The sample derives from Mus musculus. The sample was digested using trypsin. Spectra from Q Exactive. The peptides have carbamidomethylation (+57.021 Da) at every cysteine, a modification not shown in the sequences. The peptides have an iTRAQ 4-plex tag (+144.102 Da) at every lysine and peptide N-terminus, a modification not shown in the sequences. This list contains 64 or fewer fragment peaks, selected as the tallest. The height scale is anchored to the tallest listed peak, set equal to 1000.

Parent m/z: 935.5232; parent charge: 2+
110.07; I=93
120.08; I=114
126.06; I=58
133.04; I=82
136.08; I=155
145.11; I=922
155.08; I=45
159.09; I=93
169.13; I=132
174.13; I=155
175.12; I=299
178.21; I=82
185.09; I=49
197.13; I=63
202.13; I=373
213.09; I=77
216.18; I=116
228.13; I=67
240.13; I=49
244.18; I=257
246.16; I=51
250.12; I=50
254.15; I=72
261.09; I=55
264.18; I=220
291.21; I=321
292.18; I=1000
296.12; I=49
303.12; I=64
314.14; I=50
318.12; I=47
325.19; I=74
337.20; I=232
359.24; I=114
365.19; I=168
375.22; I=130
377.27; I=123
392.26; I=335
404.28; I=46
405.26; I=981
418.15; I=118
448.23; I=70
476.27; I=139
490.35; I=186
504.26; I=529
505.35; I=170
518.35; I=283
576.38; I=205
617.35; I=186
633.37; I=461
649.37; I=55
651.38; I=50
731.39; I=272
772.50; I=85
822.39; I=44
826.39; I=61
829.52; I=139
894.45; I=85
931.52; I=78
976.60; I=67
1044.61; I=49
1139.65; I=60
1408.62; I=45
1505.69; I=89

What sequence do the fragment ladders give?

Given a precursor m/z of 935.5232 and a charge of 2+, the neutral mass equals 1869.032 Da.

Starting from water plus a proton (19.018), the y series reads from the C-terminus:
y1 291.21: +272.19 = K(+144.10)
y2 392.26: +101.05 = T
y3 505.35: +113.09 = L/I
y4 576.38: +71.03 = A
y6 772.50: +196.12 = tentatively P + V, order unknown
y7 829.52: +57.02 = G
y8 976.60: +147.08 = F
y9 1139.65: +163.05 = Y
How far from the last y ion to MH+? 730.39 = an unread stretch

b series, N-terminal residue first, counted from a proton (1.007):
b1 244.18: +243.17 = V with the terminal +144.10
b2 375.22: +131.04 = M
b3 504.26: +129.04 = E
b4 617.35: +113.09 = L/I
b5 731.39: +114.04 = N
b6 894.45: +163.06 = Y

Partial sequence: VMELNYFG<gap 196.12>ALTK. Any L could be I.

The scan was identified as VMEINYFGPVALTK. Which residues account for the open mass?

196.12 = PV (calculated 196.121)
Total: 1869.031 Da calculated, 1869.032 Da from the precursor.

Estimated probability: 99%
Peaks accounted for:
  291.21 y1
  392.26 y2
  505.35 y3
  576.38 y4
  772.50 y6
  829.52 y7
  976.60 y8
  1139.65 y9
  244.18 b1
  375.22 b2
  504.26 b3
  617.35 b4
  731.39 b5
  894.45 b6
  216.18 a1
  476.27 a3
  254.15 int GPV
  325.19 int GPVA
  120.08 Imm-F
  136.08 Imm-Y
  145.11 whole tag